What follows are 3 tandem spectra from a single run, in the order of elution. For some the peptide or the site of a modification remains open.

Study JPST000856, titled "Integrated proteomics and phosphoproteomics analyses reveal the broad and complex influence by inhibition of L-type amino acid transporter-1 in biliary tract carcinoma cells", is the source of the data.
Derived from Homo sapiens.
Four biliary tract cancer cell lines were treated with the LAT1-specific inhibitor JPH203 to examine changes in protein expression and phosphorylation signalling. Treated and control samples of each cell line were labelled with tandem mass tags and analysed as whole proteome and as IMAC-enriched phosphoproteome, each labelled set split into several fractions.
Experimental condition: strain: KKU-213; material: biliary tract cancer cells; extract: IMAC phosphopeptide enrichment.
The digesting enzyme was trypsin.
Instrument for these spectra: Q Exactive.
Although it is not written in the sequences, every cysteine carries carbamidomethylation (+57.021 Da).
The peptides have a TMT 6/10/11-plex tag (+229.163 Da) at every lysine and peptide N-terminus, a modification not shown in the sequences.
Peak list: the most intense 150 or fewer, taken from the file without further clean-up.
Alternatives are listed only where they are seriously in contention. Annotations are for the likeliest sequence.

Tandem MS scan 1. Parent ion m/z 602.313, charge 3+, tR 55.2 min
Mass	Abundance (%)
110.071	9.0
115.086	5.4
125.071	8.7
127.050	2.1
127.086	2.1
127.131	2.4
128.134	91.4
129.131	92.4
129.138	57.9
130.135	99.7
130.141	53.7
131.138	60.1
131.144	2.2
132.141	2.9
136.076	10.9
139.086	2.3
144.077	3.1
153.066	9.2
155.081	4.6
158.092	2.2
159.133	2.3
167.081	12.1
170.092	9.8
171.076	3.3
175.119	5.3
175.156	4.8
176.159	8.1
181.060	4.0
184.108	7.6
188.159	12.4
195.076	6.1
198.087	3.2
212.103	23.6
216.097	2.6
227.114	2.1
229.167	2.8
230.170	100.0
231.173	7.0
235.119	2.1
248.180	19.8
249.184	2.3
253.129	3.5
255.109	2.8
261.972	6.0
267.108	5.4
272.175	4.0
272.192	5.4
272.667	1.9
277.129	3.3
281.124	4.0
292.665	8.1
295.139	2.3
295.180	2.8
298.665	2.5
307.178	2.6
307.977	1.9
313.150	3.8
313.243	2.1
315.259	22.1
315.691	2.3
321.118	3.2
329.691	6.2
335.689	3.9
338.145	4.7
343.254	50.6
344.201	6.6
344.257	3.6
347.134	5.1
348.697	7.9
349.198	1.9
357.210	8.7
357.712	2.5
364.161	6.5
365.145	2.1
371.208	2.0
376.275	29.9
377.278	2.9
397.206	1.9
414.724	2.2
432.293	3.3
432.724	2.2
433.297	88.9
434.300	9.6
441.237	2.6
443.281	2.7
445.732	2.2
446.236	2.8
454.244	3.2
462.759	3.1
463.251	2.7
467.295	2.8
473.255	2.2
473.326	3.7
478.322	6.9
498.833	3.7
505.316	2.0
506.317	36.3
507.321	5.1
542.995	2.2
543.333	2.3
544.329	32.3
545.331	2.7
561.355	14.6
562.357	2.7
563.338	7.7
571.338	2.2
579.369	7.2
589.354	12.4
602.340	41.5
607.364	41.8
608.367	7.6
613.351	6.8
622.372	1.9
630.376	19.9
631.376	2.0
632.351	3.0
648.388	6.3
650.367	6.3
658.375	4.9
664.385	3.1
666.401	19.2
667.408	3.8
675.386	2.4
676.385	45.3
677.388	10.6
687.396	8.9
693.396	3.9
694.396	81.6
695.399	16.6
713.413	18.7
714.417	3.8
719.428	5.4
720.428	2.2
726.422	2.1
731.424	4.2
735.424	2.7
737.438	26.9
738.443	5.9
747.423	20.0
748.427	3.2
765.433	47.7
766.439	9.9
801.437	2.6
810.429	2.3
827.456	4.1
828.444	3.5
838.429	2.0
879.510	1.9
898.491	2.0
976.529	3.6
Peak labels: 376.275 -> y1 +K, 433.297 -> y2 +G, 561.355 -> y3 +Q, 343.254 -> b1 +L, 506.317 -> b2 +Y, 607.364 -> b3 +T, 694.396 -> b4 +S, 765.433 -> b5 +A, 976.529 -> b7 +PN, 544.329 -> y3-NH3, 272.667 -> y3-NH3(2+), 630.376 -> y4-H3PO4, 315.691 -> y4-H3PO4(2+), 731.424 -> y5-H3PO4, 589.354 -> b3-H2O, 676.385 -> b4-H2O, 747.423 -> b5-H2O, 315.259 -> a1, 478.322 -> a2, 579.369 -> a3, 666.401 -> a4, 737.438 -> a5, 184.108 -> PN-CO internal, 198.087 -> NT-H2O internal, 212.103 -> PN internal, 216.097 -> NT internal, 295.139 -> PNT-H2O internal, 313.150 -> PNT internal, 136.076 -> Imm-Y, 230.170 -> cleaved tag, 127.131 -> reporter, 128.134 -> reporter, 129.131 -> reporter, 129.138 -> reporter, 130.135 -> reporter, 130.141 -> reporter, 131.138 -> reporter, 131.144 -> reporter, 132.141 -> reporter 13C, 231.173 -> cleaved tag 13C, 344.257 -> b1 13C, 377.278 -> y1 13C, 434.300 -> y2 13C, 507.321 -> b2 13C, 545.331 -> y3-NH3 13C, 562.357 -> y3 13C, 608.367 -> b3 13C, 631.376 -> y4-H3PO4 13C, 667.408 -> a4 13C, 677.388 -> b4-H2O 13C, 695.399 -> b4 13C, 738.443 -> a5 13C, 748.427 -> b5-H2O 13C, 766.439 -> b5 13C
First choice: LYTSAPNTS[+79.9663]QGK (0.55); else LYTSAPNT[+79.9663]SQGK (0.45)
These differ only in where the modification sits.

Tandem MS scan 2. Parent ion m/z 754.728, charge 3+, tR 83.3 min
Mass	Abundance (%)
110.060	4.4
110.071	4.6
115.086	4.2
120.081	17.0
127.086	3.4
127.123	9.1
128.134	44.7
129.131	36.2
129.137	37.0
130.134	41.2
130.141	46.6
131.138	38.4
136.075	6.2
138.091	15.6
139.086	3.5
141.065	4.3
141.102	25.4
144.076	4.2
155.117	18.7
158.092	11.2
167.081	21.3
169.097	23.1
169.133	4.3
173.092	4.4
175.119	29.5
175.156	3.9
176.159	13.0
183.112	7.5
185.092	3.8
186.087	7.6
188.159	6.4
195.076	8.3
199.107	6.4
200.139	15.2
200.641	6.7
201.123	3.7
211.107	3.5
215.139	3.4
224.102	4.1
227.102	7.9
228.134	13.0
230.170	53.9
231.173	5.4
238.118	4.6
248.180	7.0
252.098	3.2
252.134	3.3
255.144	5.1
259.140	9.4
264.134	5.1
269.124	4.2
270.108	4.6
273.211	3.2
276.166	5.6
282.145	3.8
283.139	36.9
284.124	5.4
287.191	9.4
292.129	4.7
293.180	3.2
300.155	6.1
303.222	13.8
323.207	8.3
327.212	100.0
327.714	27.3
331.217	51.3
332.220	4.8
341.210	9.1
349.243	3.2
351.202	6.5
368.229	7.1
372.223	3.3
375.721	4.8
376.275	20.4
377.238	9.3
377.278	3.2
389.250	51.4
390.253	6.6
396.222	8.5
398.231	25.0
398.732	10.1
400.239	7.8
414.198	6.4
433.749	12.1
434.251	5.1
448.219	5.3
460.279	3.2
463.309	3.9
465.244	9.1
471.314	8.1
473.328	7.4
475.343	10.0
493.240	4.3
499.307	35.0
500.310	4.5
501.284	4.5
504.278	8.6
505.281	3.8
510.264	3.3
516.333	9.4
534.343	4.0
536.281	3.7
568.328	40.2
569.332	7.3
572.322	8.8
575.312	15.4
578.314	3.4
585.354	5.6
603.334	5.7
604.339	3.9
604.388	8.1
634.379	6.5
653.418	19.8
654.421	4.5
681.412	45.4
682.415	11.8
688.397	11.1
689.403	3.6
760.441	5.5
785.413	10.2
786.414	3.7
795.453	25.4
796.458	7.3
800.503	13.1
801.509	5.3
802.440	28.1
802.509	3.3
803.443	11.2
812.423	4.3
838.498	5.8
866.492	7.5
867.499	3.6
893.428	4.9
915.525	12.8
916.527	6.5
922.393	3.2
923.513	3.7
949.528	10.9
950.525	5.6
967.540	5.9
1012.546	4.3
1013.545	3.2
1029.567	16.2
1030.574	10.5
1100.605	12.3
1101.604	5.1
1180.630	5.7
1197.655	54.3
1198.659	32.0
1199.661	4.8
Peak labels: 175.119 -> y1 +R, 276.166 -> y2 +T, 389.250 -> y3 +L, 504.278 -> y4 +D, 575.312 -> y5 +A, 688.397 -> y6 +L, 802.440 -> y7 +N, 915.525 -> y8 +I, 1029.567 -> y9 +N, 1100.605 -> y10 +A, 1197.655 -> y11 +P, 331.217 -> b1 +T, 499.307 -> b3 +PA, 893.428 -> b6 +S[+79.9663]IN, 158.092 -> y1-NH3, 259.140 -> y2-NH3, 372.223 -> y3-NH3, 785.413 -> y7-NH3, 1012.546 -> y9-NH3, 1180.630 -> y11-NH3, 568.328 -> b4-H3PO4, 681.412 -> b5-H3PO4, 795.453 -> b6-H3PO4, 866.492 -> b7-H3PO4, 967.540 -> b8-H3PO4, 303.222 -> a1, 471.314 -> a3, 283.139 -> PAN internal, 300.155 -> LAD internal, 396.222 -> PANI internal, 414.198 -> NLAD internal, 510.264 -> PANIN internal, 230.170 -> cleaved tag, 127.123 -> reporter, 128.134 -> reporter, 129.131 -> reporter, 129.137 -> reporter, 130.134 -> reporter, 130.141 -> reporter, 131.138 -> reporter, 231.173 -> cleaved tag 13C, 332.220 -> b1 13C, 390.253 -> y3 13C, 500.310 -> b3 13C, 505.281 -> y4 13C, 569.332 -> b4-H3PO4 13C, 682.415 -> b5-H3PO4 13C, 689.403 -> y6 13C, 786.414 -> y7-NH3 13C, 796.458 -> b6-H3PO4 13C, 803.443 -> y7 13C, 867.499 -> b7-H3PO4 13C, 916.527 -> y8 13C, 1013.545 -> y9-NH3 13C, 1030.574 -> y9 13C, 1101.604 -> y10 13C, 1198.659 -> y11 13C, 1199.661 -> y11 13C2
First choice: TPAS[+79.9663]INATPANINLADLTR (0.99)
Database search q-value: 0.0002

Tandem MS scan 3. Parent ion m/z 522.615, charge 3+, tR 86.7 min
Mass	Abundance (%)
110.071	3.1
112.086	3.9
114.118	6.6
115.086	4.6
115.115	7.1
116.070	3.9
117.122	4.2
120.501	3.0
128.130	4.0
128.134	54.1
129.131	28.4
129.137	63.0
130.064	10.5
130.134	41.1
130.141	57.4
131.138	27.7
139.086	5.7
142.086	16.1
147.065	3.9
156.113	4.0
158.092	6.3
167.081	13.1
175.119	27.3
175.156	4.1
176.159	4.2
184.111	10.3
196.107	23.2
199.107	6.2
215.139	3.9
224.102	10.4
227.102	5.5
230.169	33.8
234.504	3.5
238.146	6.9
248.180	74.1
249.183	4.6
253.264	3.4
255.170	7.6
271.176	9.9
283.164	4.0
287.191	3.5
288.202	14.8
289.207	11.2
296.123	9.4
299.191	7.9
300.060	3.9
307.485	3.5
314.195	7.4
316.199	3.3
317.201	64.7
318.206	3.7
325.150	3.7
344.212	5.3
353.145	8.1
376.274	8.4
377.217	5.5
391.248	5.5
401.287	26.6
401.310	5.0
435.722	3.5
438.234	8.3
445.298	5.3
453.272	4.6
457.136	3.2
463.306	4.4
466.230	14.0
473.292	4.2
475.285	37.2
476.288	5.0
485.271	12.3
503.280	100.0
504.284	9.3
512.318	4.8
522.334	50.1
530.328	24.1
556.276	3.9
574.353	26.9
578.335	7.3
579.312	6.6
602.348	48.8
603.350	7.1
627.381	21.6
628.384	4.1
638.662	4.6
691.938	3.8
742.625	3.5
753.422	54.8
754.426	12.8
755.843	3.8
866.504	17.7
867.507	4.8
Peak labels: 175.119 -> y1 +R, 288.202 -> y2 +L, 401.287 -> y3 +I, 530.328 -> y4 +E, 627.381 -> y5 +P, 314.195 -> y5(2+), 317.201 -> b1 +S, 503.280 -> b2 +W, 602.348 -> b3 +V, 158.092 -> y1-NH3, 271.176 -> y2-NH3, 512.318 -> y4-H2O, 753.422 -> y7-H3PO4, 377.217 -> y7-H3PO4(2+), 866.504 -> y8-H3PO4, 485.271 -> b2-H2O, 475.285 -> a2, 574.353 -> a3, 199.107 -> PE-CO internal, 227.102 -> PE internal, 453.272 -> PEIL internal, 112.086 -> Imm-R-NH3, 230.169 -> cleaved tag, 128.130 -> reporter, 128.134 -> reporter, 129.131 -> reporter, 129.137 -> reporter, 130.134 -> reporter, 130.141 -> reporter, 131.138 -> reporter, 318.206 -> b1 13C, 476.288 -> a2 13C, 504.284 -> b2 13C, 603.350 -> b3 13C, 628.384 -> y5 13C, 754.426 -> y7-H3PO4 13C, 867.507 -> y8-H3PO4 13C
First choice: SWVIGS[+79.9663]PEILR (0.99)
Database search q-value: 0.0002